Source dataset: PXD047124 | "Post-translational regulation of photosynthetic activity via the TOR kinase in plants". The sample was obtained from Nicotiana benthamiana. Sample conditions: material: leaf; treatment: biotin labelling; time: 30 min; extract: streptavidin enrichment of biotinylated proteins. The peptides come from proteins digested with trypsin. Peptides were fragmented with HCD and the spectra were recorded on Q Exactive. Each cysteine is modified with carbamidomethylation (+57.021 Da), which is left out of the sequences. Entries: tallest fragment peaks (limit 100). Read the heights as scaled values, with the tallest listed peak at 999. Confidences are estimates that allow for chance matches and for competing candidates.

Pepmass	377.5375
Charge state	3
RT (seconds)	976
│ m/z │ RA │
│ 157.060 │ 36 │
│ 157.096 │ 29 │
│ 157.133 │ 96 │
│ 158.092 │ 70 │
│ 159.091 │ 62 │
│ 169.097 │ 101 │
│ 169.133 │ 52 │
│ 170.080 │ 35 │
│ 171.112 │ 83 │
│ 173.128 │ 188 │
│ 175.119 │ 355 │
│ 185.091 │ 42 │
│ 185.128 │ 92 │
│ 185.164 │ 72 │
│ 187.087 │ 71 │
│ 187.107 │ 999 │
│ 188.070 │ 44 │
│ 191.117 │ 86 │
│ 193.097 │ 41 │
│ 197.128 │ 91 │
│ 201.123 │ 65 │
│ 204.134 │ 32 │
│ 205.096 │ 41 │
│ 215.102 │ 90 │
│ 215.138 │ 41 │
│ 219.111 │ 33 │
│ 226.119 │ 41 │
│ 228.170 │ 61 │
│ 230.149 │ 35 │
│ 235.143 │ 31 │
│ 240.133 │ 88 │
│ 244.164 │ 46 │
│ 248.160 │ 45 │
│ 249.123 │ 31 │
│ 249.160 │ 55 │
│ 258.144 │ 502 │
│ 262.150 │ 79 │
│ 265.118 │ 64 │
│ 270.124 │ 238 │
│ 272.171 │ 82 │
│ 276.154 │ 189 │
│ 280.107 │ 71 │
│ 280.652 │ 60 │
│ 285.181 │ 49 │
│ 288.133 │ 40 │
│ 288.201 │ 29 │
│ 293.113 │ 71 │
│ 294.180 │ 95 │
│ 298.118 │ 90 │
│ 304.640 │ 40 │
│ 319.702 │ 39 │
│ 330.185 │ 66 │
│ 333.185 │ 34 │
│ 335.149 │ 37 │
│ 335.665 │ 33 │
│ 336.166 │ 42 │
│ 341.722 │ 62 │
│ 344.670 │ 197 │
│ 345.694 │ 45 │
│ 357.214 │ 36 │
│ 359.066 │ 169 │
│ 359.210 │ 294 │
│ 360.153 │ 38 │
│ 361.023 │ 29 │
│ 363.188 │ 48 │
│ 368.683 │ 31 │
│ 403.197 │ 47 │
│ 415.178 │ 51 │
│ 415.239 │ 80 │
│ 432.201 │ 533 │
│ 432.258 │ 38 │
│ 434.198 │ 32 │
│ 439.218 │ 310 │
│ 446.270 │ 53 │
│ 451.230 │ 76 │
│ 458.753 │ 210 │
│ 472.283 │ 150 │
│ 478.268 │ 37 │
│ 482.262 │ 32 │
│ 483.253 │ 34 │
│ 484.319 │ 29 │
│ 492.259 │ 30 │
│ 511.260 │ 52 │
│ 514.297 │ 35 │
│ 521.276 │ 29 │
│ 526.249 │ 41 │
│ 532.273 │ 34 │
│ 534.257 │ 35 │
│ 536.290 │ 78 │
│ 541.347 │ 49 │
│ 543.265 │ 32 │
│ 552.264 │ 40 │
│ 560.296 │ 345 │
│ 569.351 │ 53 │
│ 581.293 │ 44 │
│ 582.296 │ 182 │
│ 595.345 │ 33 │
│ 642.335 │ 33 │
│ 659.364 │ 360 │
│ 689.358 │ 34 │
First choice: DVSGIVKPCR
Reliability: secure, 99%
Modifications: only the fixed ones; Elemental formula: C47H83N15O15S; Theoretical neutral mass: 1129.5914 Da; Error: -0.6 ppm; Intensity explained: 41%; Bonds covered: 7 of 9; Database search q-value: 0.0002; Measured neutral mass: 1129.591 Da; Order taken from the database: D1-V2, G4-I5
Identified fragments: [(158.092, "y1-NH3"), (175.119, "y1"), (187.107, "a2"), (215.102, "b2"), (240.133, "SGI-H2O internal"), (258.144, "SGI internal"), (280.652, "y4^2+"), (330.185, "y5^2+"), (335.149, "y2"), (357.214, "VSGI internal"), (415.178, "y3-NH3"), (415.239, "y7^2+"), (432.201, "y3"), (458.753, "y8^2+"), (543.265, "y4-NH3"), (560.296, "y4"), (642.335, "y5-NH3"), (659.364, "y5")]